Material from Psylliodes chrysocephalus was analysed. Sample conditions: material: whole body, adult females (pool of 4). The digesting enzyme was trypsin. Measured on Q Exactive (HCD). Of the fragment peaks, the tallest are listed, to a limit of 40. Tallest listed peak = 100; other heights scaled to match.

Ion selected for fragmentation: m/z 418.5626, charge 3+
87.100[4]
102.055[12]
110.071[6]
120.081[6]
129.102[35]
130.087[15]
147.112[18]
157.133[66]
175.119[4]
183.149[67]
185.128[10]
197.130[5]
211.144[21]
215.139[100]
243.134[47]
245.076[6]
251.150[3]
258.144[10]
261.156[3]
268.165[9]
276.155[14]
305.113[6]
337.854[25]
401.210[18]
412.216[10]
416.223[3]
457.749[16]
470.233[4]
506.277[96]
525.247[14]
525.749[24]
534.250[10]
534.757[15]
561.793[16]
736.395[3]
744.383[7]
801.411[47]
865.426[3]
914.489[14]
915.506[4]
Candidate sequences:
* LEPLGPNKEEK [0.99]
Molecular formula: C55H92N14O19 | Precursor error: -0.3 ppm | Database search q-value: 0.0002 | Organism: Psylliodes chrysocephalus | Precursor neutral mass: 1252.666 Da | Order not shown by the fragments: L1-E2, P6-E9
Interpreted peaks:
87.100[4] none
102.055[12] immonium E
110.071[6] none
120.081[6] none
129.102[35] y1-18
130.087[15] y1-17
147.112[18] y1
157.133[66] none
175.119[4] none
183.149[67] internal-PL-28
185.128[10] none
197.130[5] none
211.144[21] internal-PL
215.139[100] a2
243.134[47] b2
245.076[6] none
251.150[3] none
258.144[10] y2-18
261.156[3] none
268.165[9] internal-PLG
276.155[14] y2
305.113[6] none
337.854[25] y9^3+
401.210[18] y7^2+
412.216[10] none
416.223[3] none
457.749[16] y8^2+
470.233[4] none
506.277[96] y9^2+
525.247[14] none
525.749[24] none
534.250[10] none
534.757[15] none
561.793[16] y10-18^2+
736.395[3] none
744.383[7] y6
801.411[47] y7
865.426[3] none
914.489[14] y8
915.506[4] none